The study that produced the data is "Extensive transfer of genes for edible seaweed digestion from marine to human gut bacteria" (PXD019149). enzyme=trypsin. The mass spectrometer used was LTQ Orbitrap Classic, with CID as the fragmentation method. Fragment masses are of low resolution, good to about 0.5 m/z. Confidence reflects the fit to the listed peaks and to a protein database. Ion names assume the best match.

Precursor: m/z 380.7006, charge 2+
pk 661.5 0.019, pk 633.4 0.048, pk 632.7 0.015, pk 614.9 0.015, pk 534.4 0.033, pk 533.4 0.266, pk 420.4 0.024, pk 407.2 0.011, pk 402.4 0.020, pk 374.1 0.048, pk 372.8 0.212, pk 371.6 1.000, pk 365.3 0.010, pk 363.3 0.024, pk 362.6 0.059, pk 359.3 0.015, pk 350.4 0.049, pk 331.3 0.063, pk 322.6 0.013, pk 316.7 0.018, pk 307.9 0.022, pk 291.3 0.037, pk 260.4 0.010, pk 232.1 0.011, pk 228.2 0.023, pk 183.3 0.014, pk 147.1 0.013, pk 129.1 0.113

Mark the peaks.
* 331.3 = y(3)+
* 402.4 = y(4)+
* 129.1 = b(2)+
* 307.9 = y(6)-H2O++
* 371.6 = precursor-H2O++

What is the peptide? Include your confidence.
AGTEAVGR - 95%

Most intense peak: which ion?
m/z 371.6 = precursor-H2O++; the whole peptide after loss of water.

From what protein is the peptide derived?
Biotin/lipoyl-binding protein (KQP74_07990, A0AB38UIE5), residues 98 to 105 (not unique: other genes encoding it, 3).

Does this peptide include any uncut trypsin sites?
No, none.

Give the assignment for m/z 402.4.
m/z 402.4: y(4)+, the last 4 residues (AVGR), charge 1+.